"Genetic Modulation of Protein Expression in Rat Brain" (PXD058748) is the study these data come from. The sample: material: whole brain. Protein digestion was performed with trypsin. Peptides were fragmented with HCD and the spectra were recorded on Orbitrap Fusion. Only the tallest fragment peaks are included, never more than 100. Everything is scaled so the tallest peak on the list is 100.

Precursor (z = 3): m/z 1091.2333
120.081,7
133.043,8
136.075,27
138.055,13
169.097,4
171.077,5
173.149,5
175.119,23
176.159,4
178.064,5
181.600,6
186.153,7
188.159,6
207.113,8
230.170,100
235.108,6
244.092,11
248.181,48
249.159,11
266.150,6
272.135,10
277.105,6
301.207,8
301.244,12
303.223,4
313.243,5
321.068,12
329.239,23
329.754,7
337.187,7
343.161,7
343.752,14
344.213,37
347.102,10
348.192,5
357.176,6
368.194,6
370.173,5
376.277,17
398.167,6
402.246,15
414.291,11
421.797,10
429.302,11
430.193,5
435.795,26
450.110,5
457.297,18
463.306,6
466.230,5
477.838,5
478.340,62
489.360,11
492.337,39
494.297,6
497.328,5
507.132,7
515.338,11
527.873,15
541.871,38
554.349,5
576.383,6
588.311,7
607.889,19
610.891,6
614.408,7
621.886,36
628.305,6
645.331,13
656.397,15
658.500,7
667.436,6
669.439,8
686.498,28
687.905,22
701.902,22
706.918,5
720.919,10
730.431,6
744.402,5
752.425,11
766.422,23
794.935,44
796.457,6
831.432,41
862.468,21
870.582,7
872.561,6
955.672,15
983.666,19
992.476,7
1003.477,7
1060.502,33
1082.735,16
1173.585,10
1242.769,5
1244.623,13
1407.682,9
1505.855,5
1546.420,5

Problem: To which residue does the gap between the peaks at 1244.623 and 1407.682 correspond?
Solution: Delta = 163.059; match: tyrosine (Y) (residue mass 163.063).

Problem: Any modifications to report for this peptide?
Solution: Yes, modified as follows: a TMT 6/10/11-plex tag on the N-terminus, a TMT 6/10/11-plex tag on K2, carbamidomethylation on C7 and carbamidomethylation on C8.

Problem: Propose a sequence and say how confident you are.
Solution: [+229.1629]-VK[+229.1629]PSLVC[+57.0215]C[+57.0215]EGYIYAIGGDSVGGELNR
Estimated probability: 99%

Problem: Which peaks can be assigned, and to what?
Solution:
175.119 → y1
402.246 → y3
266.150 → y4^2
588.311 → y5
645.331 → y6
744.402 → y7
831.432 → y8
1003.477 → y10
1060.502 → y11
1173.585 → y12
1244.623 → y13
1407.682 → y14
329.239 → b1
686.498 → b2
343.752 → b2^2
870.582 → b4
435.795 → b4^2
983.666 → b5
492.337 → b5^2
1082.735 → b6
541.871 → b6^2
1242.769 → b7
621.886 → b7^2
701.902 → b8^2
766.422 → b9^2
794.935 → b10^2
272.135 → y2-NH3
628.305 → y6-NH3
301.244 → a1
658.500 → a2
955.672 → a5
207.113 → internal-YA-CO
235.108 → internal-YA
244.092 → internal-GGE
321.068 → internal-C[+57.0215]C[+57.0215]
343.161 → internal-IGGD
347.102 → internal-C[+57.0215]EG
348.192 → internal-IYA
357.176 → internal-ELN
450.110 → internal-C[+57.0215]C[+57.0215]E
507.132 → internal-C[+57.0215]C[+57.0215]EG
133.043 → imm. C(cam)
136.075 → imm. Y
230.170 → whole tag